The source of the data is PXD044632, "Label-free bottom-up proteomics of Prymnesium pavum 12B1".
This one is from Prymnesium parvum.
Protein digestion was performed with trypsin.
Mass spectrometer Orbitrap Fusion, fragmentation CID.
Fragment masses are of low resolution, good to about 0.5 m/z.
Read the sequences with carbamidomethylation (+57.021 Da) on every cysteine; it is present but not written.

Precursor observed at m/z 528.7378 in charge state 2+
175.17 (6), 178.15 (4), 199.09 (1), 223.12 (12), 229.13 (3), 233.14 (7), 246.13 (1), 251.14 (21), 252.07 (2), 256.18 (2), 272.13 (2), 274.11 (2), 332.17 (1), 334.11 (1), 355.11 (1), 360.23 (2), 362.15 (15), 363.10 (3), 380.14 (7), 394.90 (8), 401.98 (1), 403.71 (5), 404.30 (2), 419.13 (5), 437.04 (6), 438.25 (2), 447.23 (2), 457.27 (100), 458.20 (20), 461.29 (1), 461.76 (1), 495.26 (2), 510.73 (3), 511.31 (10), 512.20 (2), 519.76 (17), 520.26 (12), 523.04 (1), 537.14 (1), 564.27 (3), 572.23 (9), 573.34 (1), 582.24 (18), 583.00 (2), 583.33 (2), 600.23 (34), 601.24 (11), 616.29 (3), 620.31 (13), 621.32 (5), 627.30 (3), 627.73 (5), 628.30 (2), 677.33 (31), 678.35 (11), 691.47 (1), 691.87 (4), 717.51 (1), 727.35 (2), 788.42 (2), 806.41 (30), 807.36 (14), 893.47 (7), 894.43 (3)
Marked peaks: 175.17 (y1), 246.13 (y2), 360.23 (y3), 457.27 (y4), 620.31 (y5), 677.33 (y6), 806.41 (y7), 403.71 (y7 2+), 893.47 (y8), 447.23 (y8 2+), 251.14 (b2), 380.14 (b3), 437.04 (b4), 600.23 (b5), 788.42 (y7-H2O), 233.14 (b2-H2O), 362.15 (b3-H2O), 419.13 (b4-H2O), 582.24 (b5-H2O), 223.12 (a2), 572.23 (a5), 519.76 (precursor-H2O 2+), 458.20 (y4 13C), 601.24 (b5 13C), 621.32 (y5 13C), 678.35 (y6 13C), 807.36 (y7 13C), 894.43 (y8 13C)
Plausible peptides:
1. YSEGYPNAR (confidence 99%)
Modified residues: none
Monoisotopic mass: 1055.4672 Da
Mass error: -5.8 ppm
Explained intensity: 81%
Cleavages seen: 8 of 8
Source protein: Serine hydroxymethyltransferase (AB1Y20_017475, A0AB34JP43)
Protein positions: 89-97
Protein's organism: Prymnesium parvum
Observed mass: 1055.461 Da